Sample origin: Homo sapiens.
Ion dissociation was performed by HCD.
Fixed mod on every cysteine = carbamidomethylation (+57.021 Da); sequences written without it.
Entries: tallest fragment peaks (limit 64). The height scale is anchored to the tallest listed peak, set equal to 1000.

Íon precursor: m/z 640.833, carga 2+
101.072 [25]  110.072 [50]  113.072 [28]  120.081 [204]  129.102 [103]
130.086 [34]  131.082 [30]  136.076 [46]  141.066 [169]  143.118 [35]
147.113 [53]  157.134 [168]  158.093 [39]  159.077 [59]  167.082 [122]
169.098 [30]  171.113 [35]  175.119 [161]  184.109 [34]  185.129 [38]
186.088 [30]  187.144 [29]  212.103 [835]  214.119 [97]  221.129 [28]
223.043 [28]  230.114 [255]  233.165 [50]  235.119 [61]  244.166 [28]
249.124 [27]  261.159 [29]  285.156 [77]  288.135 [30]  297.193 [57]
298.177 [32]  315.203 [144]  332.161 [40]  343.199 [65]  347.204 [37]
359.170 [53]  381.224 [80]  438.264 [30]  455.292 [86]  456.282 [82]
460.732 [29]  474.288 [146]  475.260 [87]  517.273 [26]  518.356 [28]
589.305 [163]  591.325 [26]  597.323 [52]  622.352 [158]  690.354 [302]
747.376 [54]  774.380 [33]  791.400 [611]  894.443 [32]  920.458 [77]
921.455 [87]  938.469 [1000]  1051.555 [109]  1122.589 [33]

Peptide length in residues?
Peptide length = 13 residues.

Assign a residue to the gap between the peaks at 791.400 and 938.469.
A difference of 147.069 is observed; it matches phenylalanine (F), residue mass 147.068.

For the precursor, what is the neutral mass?
Applying (m/z − 1.00728) × 2 yields 1279.651 Da.

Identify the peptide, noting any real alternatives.
GTAIFTTNGATAR - almost certain

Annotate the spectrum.
- y1, 175.12
- y3, 347.20
- y5, 475.26
- y6, 589.31
- y7, 690.35
- y8, 791.40
- y9, 938.47
- y10, 1051.56
- y11, 1122.59
- b2, 159.08
- b3, 230.11
- b4, 343.20
- y1-NH3, 158.09
- y8-NH3, 774.38
- y9-H2O, 920.46
- y9-H2O(2+), 460.73
- y10-H2O(2+), 517.27
- b2-H2O, 141.07
- b3-H2O, 212.10
- a2, 131.08
- a4, 315.20
- int AI-CO, 157.13
- int AI, 185.13
- int FT-CO, 221.13
- int IF-CO, 233.17
- int FT, 249.12
- int IF, 261.16
- F immonium, 120.08
- y9-H2O+i, 921.46

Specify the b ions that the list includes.
b2, b3 and b4.

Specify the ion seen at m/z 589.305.
Ion y6 is the peak at m/z 589.305: the last 6 residues (NGATAR), charge 1+.

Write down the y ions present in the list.
y1, y3, y5, y6, y7, y8, y9, y10 and y11.